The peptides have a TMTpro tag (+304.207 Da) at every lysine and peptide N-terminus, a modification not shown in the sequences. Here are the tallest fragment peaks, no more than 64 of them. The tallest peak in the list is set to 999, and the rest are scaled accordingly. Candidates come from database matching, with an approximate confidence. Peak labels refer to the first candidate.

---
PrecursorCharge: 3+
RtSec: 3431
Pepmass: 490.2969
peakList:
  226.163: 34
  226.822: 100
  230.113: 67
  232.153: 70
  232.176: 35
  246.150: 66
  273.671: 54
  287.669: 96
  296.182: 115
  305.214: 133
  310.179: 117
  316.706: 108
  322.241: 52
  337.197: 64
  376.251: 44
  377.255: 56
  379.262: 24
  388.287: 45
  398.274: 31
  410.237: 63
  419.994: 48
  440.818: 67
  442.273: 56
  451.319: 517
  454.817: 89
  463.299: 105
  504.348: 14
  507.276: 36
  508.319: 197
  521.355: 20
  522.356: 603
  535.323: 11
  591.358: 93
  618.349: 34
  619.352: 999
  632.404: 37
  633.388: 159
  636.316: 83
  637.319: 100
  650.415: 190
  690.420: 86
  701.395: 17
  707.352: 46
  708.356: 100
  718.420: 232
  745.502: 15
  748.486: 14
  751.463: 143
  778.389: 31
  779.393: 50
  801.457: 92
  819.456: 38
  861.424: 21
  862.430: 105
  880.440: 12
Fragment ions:
- 451.319: y_1 +K
- 226.163: y_1^2+
- 522.356: y_2 +A
- 650.415: y_3 +Q
- 751.463: y_4 +T
- 619.352: b_2 +WQ
- 718.420: b_3 +V
- 504.348: y_2-18
- 632.404: y_3-18
- 633.388: y_3-17
- 701.395: b_3-17
- 801.457: b_4-18
- 463.299: a_1
- 591.358: a_2
- 690.420: a_3
- 230.113: int(TQ)
- 305.214: cleaved tag
Candidate: WQVTQAK
Match probability: 99%
Chemical formula: C55[13C]14H111N13[15N]4O17
Theoretical neutral mass: 1467.8695 Da
Error: -0.4 ppm
Intensity explained: 60%
Cleavages seen: 5 of 6
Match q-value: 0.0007
Observed mass: 1467.869 Da

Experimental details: Proteolysis was carried out with trypsin. The measurements were made on Orbitrap Fusion Lumos.